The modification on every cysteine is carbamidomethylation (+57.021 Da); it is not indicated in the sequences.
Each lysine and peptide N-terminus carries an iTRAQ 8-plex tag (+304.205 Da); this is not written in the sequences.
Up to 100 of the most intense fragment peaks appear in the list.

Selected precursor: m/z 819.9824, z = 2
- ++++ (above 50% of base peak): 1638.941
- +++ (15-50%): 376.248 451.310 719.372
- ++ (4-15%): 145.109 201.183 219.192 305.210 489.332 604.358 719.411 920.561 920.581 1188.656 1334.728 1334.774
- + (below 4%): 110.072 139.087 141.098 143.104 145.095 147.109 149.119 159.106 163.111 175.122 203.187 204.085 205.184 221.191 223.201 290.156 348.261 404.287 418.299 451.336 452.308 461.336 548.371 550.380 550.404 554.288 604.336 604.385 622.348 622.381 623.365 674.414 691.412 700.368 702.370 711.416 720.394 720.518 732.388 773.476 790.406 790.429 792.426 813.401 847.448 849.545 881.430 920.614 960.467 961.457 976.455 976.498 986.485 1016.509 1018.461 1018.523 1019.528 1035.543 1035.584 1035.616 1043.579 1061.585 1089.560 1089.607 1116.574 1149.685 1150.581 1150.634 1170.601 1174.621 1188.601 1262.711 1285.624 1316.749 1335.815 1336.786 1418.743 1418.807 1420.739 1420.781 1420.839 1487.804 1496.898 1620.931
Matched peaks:
451.31  y1
550.38  y2
849.55  y5
920.58  y6
1035.58  y7
1150.63  y8
376.25  b1
489.33  b2
604.36  b3
790.43  b5
976.50  b7
1089.56  b8
1188.66  b9
623.37  y9-H2O 2+
702.37  b4-NH3
348.26  a1
461.34  a2
1638.94  p
305.21  intact tag
Possible peptides:
#1 AIDN[+0.9840]AEGLVK (almost certain, 98%)
Mods: deamidation on N4 | Elemental formula: C58[13C]14H123N17[15N]2O23 | Share of listed intensity explained: 50% | Measured neutral mass: 1637.950 Da | Residues whose order the peaks leave open: E6-G7

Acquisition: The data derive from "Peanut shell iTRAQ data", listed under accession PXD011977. Sampled organism(s): Arachis hypogaea. Sample conditions: run type: fraction series; material: shell; extract: high-pH reversed-phase peptide fraction; itraq channels: mixed treatment conditions. The proteins had been digested by trypsin. The measurements were made on TripleTOF 5600.